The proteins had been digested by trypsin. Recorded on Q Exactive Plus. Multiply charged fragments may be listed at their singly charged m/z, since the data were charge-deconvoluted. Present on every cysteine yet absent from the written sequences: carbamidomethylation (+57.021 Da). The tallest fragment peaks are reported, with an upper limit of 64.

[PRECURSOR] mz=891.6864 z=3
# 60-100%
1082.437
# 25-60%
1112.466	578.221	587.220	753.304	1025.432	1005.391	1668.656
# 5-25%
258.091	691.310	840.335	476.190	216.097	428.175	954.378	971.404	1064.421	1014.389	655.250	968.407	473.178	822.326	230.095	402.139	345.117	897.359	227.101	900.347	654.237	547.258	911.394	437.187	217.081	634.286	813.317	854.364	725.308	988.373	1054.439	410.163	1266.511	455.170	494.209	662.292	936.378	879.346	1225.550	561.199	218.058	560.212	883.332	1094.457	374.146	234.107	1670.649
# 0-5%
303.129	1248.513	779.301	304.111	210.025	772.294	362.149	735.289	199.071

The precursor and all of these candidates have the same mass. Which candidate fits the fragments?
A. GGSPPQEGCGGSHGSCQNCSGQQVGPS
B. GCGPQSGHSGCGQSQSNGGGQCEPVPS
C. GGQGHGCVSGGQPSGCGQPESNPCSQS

Answer C: GGQGHGCVSGGQPSGCGQPESNPCSQS.

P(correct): 0.99
What each peak is:
b12+ 1082.437
y5+ 578.221
int(PSGCGQ) 587.220
b8+ 753.304
y9+ 1005.391
b18+ 1668.656
int(PC) 258.091
b9+ 840.335
y2-H2O+ 216.097
int(PESN) 428.175
b11+ 954.378
b12-H2O+ 1064.421
int(PCSQ) 473.178
b9-H2O+ 822.326
int(PC-CO) 230.095
int(PSGC) 402.139
b10+ 897.359
int(PE) 227.101
b7+ 654.237
b5+ 437.187
y2-NH3+ 217.081
a8+ 725.308
y9-NH3+ 988.373
a12+ 1054.439
b14+ 1266.511
b6+ 494.209
b11-H2O+ 936.378
b10-H2O+ 879.346
y5-NH3+ 561.199
int(GC) 218.058
y5-H2O+ 560.212
y2+ 234.107
y3-H2O+ 303.129
b14-H2O+ 1248.513
y7+ 779.301
y3-NH3+ 304.111
b8-H2O+ 735.289